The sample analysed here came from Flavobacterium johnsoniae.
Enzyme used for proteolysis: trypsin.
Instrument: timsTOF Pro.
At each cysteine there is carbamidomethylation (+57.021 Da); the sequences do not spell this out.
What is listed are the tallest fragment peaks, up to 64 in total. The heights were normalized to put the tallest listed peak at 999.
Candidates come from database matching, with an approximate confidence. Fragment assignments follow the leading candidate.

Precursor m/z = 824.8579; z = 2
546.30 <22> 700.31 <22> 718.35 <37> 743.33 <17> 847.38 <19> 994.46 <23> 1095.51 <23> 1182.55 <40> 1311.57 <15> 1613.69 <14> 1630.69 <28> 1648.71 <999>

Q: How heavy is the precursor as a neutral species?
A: 1647.701 Da [(m/z − 1.00728) × 2].

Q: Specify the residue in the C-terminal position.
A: The residue is lysine (K).

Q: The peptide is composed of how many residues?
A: 14 amino acid residues.

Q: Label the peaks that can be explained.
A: y4 546.30; y6 +GD 718.35; y7 +E 847.38; y8 +F 994.46; y9 +T 1095.51; y10 +S 1182.55; y11 +E 1311.57; y13++ +SS 743.33; precursor 1648.71

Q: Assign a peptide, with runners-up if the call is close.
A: YSSESTFEGDNERK (high, 99%)

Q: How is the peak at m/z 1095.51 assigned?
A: At m/z 1095.51 the ion is y9, which denotes the last 9 residues (TFEGDNERK), charge 1+.

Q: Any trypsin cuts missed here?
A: The sequence shows 1: after R13.

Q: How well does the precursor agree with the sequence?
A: The error is 0.0 ppm, given a calculated m/z of 824.8579.

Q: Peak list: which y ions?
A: y4, y6, y7, y8, y9, y10, y11 and y13.